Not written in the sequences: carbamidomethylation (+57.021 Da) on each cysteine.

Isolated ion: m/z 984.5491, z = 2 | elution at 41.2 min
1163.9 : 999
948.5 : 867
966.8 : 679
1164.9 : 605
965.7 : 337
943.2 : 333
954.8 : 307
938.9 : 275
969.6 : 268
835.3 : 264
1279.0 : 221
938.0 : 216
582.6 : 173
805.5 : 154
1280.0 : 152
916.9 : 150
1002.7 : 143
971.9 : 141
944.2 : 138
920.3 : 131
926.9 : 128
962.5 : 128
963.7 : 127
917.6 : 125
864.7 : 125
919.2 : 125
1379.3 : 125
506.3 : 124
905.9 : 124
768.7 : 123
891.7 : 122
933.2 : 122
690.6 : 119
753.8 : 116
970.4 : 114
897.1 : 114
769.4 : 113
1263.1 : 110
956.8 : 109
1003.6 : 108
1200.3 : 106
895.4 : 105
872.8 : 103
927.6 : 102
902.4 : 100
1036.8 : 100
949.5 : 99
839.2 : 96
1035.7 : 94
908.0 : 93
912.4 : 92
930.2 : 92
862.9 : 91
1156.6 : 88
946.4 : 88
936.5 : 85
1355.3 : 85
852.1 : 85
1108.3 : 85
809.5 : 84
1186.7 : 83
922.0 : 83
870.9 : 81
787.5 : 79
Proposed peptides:
1) DALYGAVDPNAIRPLVVGK [fairly confident]
Elemental formula: C89H146N24O26
Calculated monoisotopic mass: 1967.0840 Da
Mass error: -0.2 ppm
Matched intensity: 30%
Bond coverage: 7 of 18
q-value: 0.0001
Protein: Amidophosphoribosyltransferase (purF, P65831)
Protein's organism: Staphylococcus aureus
Precursor neutral mass: 1967.084 Da
Residues the ladder does not order: D1-A2, G5-V7, N10-I12, R13-K19
Peaks accounted for: 768.7 y7+ | 1163.9 y11+ | 582.6 y11++ | 1279.0 y12+ | 753.8 y15++ | 835.3 y16++ | 891.7 y17++ | 690.6 b7+ | 805.5 b8+ | 902.4 b9+ | 864.7 y8-NH3+ | 787.5 b8-H2O+ | 1164.9 y11+ iso1 | 1280.0 y12+ iso1

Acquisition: Organism of origin: Staphylococcus aureus. The sample: genotype: srtA deletion; treatment: albumin bait; extract: albumin pull-down. Protein digestion was performed with trypsin. How were the spectra acquired? On LTQ Orbitrap Elite, using CID. The fragment scans are low resolution (about ±0.5 m/z).